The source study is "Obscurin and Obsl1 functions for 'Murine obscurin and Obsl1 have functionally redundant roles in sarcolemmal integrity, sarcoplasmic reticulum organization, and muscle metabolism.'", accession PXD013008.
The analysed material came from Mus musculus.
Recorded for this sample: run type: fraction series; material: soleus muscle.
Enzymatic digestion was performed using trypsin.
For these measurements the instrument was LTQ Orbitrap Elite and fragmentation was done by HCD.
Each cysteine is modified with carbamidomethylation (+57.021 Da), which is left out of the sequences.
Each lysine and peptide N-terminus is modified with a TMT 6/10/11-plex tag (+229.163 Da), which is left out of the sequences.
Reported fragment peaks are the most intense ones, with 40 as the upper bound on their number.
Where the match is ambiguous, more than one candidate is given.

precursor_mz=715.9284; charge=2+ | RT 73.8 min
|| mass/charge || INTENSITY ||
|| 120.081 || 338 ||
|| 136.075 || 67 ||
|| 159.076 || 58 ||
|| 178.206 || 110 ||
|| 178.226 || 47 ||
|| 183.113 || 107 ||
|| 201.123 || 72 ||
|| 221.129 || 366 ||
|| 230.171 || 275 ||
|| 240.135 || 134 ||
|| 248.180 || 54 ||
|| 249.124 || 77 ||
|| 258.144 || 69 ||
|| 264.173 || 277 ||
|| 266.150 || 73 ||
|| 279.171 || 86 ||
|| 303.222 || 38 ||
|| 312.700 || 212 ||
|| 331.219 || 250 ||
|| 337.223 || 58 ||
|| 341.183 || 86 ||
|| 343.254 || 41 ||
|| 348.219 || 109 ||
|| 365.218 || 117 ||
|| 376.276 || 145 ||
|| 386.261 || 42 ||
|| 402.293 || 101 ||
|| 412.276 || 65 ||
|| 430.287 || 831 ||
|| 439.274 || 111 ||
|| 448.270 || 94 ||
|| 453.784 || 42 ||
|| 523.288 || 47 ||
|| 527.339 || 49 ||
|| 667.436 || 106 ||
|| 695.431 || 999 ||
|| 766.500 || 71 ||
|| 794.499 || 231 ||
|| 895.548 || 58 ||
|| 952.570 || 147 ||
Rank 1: TVPPAVTGVTFL (almost certain)
Elemental formula: C65[13C]4H112N13[15N]O18
Monoisotopic mass: 1429.8384 Da
Intensity explained: 76%
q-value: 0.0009
Protein: Fructose-bisphosphate aldolase A (Aldoa, P05064)
Residues: 260-271
Protein's organism: Mus musculus
Explained peaks:
- y2, 279.171
- b1, 331.219
- b2, 430.287
- b3, 527.339
- b5, 695.431
- b6, 794.499
- b7, 895.548
- b8, 952.570
- b2-H2O, 412.276
- a1, 303.222
- a2, 402.293
- a5, 667.436
- a6, 766.500
- int TG, 159.076
- int VT-H2O, 183.113
- int VT, 201.123
- int TF-CO, 221.129
- int VTG-H2O, 240.135
- int TF, 249.124
- int VTG, 258.144
- int PPA, 266.150
- int VPPA, 365.218
- int PPAVTG, 523.288
- imm. F, 120.081
- intact tag, 230.171